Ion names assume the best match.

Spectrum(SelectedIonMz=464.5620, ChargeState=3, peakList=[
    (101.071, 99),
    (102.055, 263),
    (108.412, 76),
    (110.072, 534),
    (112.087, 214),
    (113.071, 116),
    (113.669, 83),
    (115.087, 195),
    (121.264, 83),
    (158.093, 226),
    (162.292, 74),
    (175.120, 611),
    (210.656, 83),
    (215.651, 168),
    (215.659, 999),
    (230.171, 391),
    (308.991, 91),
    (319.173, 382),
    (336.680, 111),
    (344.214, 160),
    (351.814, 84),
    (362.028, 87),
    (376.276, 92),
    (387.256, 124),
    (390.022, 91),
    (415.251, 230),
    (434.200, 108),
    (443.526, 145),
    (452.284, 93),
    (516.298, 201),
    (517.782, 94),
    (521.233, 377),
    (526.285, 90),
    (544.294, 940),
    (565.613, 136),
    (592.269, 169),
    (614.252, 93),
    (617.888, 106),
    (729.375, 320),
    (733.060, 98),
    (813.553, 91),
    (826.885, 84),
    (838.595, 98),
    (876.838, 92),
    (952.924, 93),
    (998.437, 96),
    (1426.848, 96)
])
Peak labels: 175.12 = y1, 319.17 = y3, 434.20 = y4, 521.23 = y5, 592.27 = y6, 344.21 = b2, 415.25 = b3, 544.29 = b4, 729.38 = b7, 158.09 = y1-NH3, 526.29 = b4-H2O, 387.26 = a3, 516.30 = a4, 102.06 = immonium E, 112.09 = immonium R-NH3, 230.17 = cleaved tag
Possible identities:
1) (+229.16)-GGAEAGGAASDGSR [0.99]
PTMs: a TMT 6/10/11-plex tag on the N-terminus; Chemical formula: C51[13C]4H91N18[15N]O23; Monoisotopic mass: 1390.6640 Da; Precursor mass error: +0.1 ppm; Matched intensity: 52%; Bonds covered: 9 of 13; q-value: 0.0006; Protein: Junction-mediating and -regulatory protein (JMY, Q8N9B5); Taxon: Homo sapiens; Neutral mass: 1390.664 Da

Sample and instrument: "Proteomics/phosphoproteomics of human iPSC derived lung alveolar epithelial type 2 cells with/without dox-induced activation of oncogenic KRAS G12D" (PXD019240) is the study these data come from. The origin of the sample is Homo sapiens. Sample conditions: strain: iPSC line with NKX2-1 GFP and SFTPC tdTomato reporters; material: iPSC-derived alveolar epithelial type 2 cells; genotype: doxycycline-inducible KRAS G12D in AAVS1; extract: whole proteome; tmt mix: doxycycline vs vehicle. Protease for the digest: trypsin. Acquisition instrument: Q Exactive HF-X. Where isotope peaks gave a fragment's charge, it was converted to its singly charged m/z.